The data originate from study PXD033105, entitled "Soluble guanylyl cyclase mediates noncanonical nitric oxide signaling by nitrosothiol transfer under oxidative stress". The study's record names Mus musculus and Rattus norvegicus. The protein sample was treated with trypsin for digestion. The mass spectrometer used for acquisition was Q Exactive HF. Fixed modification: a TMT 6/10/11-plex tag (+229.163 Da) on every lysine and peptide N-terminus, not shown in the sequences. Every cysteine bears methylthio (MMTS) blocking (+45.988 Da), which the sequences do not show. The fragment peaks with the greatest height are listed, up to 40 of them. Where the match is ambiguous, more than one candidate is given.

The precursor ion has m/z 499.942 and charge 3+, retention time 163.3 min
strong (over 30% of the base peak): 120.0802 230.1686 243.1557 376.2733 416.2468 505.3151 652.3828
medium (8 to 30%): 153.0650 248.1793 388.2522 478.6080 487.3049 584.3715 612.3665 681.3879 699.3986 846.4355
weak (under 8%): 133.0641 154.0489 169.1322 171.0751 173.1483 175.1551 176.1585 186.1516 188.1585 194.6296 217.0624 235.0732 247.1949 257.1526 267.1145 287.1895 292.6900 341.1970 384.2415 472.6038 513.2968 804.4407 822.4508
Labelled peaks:
| m/z | ion |
|---|---|
| 376.2733 | y(1) |
| 505.3151 | y(2) |
| 652.3828 | y(3) |
| 416.2468 | b(1) |
| 513.2968 | b(2) |
| 612.3665 | b(3) |
| 699.3986 | b(4) |
| 846.4355 | b(5) |
| 487.3049 | y(2)-H2O |
| 822.4508 | y(5)-CH4SO |
| 681.3879 | b(4)-H2O |
| 388.2522 | a(1) |
| 584.3715 | a(3) |
| 478.6080 | parent-CH4SO^3 |
| 217.0624 | int. SM[Oxidation]-H2O |
| 235.0732 | int. SM[Oxidation] |
| 120.0802 | immonium F |
| 230.1686 | whole tag |
Best candidate: WPVSM[Oxidation]FEK (0.99)
Formula: C65[13C]8H110N12[15N]2O17S; Intensity explained: 76%; Cleavages seen: 7 of 7; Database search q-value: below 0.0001